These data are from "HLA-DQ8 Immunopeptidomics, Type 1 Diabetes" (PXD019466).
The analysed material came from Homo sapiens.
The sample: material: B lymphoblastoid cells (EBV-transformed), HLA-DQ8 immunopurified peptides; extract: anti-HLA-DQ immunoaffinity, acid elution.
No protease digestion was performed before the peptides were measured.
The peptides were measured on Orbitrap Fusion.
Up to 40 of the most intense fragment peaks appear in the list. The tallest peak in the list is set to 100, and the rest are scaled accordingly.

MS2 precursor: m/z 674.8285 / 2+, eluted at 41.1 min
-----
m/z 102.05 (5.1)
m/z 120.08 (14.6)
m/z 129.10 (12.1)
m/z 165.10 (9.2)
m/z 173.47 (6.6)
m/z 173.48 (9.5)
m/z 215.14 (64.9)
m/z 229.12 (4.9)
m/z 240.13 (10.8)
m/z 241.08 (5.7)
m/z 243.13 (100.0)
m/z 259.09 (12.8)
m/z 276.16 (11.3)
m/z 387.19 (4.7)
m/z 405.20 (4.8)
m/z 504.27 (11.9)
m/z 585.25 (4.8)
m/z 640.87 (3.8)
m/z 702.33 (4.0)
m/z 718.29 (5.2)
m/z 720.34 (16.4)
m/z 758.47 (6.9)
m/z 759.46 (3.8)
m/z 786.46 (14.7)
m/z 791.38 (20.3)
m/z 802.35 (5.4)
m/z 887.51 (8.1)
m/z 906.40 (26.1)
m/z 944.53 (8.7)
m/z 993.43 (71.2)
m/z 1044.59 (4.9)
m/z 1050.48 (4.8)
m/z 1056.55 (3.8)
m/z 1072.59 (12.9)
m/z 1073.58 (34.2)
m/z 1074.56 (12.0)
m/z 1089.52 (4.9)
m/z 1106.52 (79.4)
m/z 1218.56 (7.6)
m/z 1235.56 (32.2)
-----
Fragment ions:
immonium E 102.05
a2 215.14
internal-EV 229.12
b2 243.13
y2 276.16
y3-H2O 387.19
y3 405.20
y4 504.27
y6-H2O 702.33
y6 720.34
y7 791.38
y8 906.40
y9 993.43
y10 1106.52
y11 1235.56
ID: IEISDASEVEKE
ID confidence: 0.99
Modifications: none
Elemental formula: C56H93N13O25
Calculated monoisotopic mass: 1347.6406 Da
Share of listed intensity explained: 67%
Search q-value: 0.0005
Protein: Interferon-induced GTP-binding protein Mx1 (MX1, P20591)
Species: Homo sapiens
Residues whose order the peaks leave open: S7-E8, K11-E12
Probable second peptide in the scan: FQGARIITGQEE (2+), giving b7 786.46, b8 887.51, b9 944.53, b10 1072.59